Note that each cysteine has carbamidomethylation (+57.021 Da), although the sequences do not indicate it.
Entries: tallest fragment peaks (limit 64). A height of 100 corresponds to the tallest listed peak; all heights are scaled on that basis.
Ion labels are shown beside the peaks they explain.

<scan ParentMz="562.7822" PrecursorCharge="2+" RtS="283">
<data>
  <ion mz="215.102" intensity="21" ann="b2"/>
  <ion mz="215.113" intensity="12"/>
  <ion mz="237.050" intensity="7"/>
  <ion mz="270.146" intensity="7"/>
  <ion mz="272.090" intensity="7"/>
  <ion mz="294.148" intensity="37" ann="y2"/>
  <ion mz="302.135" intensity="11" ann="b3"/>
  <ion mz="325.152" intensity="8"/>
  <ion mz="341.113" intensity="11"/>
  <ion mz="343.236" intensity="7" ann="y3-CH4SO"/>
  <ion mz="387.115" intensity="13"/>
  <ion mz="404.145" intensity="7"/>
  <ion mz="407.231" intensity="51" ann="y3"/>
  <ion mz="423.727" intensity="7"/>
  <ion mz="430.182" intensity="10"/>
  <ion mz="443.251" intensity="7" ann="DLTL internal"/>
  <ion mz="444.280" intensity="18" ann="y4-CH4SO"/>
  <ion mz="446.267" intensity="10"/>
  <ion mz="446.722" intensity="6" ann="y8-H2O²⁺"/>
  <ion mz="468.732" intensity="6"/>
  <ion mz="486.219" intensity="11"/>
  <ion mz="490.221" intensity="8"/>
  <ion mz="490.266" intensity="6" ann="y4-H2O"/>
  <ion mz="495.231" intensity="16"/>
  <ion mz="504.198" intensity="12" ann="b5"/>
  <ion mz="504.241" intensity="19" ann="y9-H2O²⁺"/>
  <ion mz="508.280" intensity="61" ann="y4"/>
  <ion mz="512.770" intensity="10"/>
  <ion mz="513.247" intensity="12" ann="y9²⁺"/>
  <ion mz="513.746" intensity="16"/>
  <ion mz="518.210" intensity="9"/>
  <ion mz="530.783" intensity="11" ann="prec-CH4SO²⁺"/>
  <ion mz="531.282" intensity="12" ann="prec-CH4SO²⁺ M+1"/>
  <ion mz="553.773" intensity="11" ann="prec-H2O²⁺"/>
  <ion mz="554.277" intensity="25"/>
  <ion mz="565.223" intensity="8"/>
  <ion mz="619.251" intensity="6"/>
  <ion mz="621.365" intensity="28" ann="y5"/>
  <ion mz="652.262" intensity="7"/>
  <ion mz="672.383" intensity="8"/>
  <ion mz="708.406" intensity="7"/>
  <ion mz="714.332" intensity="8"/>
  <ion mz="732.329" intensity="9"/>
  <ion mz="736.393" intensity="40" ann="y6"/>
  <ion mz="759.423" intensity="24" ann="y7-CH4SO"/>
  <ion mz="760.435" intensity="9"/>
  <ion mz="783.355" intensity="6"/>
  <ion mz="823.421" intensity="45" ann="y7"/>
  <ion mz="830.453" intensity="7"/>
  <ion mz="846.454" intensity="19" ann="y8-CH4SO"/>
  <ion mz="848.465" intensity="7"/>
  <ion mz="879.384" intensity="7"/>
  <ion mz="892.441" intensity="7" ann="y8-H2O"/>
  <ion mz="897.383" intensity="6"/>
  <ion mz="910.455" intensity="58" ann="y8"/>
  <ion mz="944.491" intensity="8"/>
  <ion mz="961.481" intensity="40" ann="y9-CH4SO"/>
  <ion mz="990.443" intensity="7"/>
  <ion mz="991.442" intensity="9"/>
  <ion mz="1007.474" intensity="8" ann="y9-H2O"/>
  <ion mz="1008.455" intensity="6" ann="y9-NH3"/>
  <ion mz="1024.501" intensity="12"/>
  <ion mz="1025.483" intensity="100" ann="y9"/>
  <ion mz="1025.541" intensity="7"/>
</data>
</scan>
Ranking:
  VN[Deamidated]SSDLTLM[Oxidation]K | 0.99
Mods: deamidation on N2 and oxidation on M9
Monoisotopic mass: 1123.5431 Da
Error: +6.0 ppm
Matched intensity: 67%
Protein: Beta-xylanase (Cthe_1838, A3DGI0)
Position in protein: 567-576
Species: Acetivibrio thermocellus
Measured neutral mass: 1123.550 Da
Residues whose order the peaks leave open: M9-K10

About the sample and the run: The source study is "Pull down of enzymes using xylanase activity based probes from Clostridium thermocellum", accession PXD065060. The sample was taken from Acetivibrio thermocellus DSM 2360. The sample: strain: DSM 2360; material: secretome; medium: MTC medium with cellobiose. Protein digestion was performed with trypsin. Mass spectrometer used: timsTOF HT.